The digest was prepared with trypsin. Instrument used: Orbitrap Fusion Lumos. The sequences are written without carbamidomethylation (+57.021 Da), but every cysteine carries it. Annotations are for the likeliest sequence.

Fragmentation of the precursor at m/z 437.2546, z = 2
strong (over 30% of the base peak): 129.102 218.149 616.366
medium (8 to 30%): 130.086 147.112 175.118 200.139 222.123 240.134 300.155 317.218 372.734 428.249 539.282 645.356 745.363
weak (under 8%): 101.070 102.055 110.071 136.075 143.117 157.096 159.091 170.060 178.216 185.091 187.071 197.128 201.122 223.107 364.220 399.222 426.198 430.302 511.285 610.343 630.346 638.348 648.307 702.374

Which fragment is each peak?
{"a1": 102.055, "y1-H2O": 129.102, "y1-NH3": 130.086, "y1": 147.112, "int GE": 187.071, "y2-H2O": 200.139, "y2-NH3": 201.122, "y2": 218.149, "b2-H2O": 240.134, "int GEL": 300.155, "y3": 317.218, "y7-NH3++": 364.220, "y7++": 372.734, "int GELV": 399.222, "b4-H2O": 426.198, "parent-H2O++": 428.249, "y4": 430.302, "b5-H2O": 539.282, "y6": 616.366, "b6-H2O": 638.348}

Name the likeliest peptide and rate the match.
EKGELVAK
Assignment confidence: 99%